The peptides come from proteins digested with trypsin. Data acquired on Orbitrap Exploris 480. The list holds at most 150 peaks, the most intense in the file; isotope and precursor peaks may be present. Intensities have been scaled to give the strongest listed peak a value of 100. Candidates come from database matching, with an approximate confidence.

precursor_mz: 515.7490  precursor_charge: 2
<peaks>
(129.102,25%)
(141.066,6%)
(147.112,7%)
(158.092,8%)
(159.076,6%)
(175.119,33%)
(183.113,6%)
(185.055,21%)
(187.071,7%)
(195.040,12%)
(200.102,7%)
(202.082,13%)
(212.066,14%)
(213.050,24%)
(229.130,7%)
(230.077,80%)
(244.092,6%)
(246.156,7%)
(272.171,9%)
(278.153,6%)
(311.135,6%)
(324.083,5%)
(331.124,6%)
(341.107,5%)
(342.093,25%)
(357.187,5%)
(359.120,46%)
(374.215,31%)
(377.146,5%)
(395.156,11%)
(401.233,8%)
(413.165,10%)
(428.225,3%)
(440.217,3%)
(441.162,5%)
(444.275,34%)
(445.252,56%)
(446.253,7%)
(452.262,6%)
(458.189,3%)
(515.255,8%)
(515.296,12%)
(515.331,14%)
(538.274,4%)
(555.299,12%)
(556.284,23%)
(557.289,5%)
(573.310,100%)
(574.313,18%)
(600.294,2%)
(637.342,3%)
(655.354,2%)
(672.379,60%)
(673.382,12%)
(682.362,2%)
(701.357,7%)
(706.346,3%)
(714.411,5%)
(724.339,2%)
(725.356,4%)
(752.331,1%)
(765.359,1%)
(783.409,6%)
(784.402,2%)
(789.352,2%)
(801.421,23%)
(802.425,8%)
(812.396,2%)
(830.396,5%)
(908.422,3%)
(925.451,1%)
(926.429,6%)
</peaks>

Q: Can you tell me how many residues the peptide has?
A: The peptide is 10 residues long.

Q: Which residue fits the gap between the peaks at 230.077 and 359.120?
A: The spacing of 129.043 matches glutamate (E), whose residue mass is 129.043.

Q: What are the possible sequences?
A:
#1 DNEVQAGAAR (almost certain, 99%)

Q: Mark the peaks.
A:
- y1-17, 158.092
- y1, 175.119
- int. QA, 200.102
- a2, 202.082
- b2-18, 212.066
- b2-17, 213.050
- y2-17, 229.130
- b2, 230.077
- int. NE, 244.092
- y2, 246.156
- a3, 331.124
- b3-18, 341.107
- b3-17, 342.093
- y4-17, 357.187
- b3, 359.120
- y4, 374.215
- y5-17, 428.225
- b4-17, 441.162
- y5, 445.252
- y5 iso1, 446.253
- b4, 458.189
- y6-17, 556.284
- y6-17 iso1, 557.289
- y6, 573.310
- y6 iso1, 574.313
- y7-17, 655.354
- y7, 672.379
- y7 iso1, 673.382
- y8-18, 783.409
- y8, 801.421
- y8 iso1, 802.425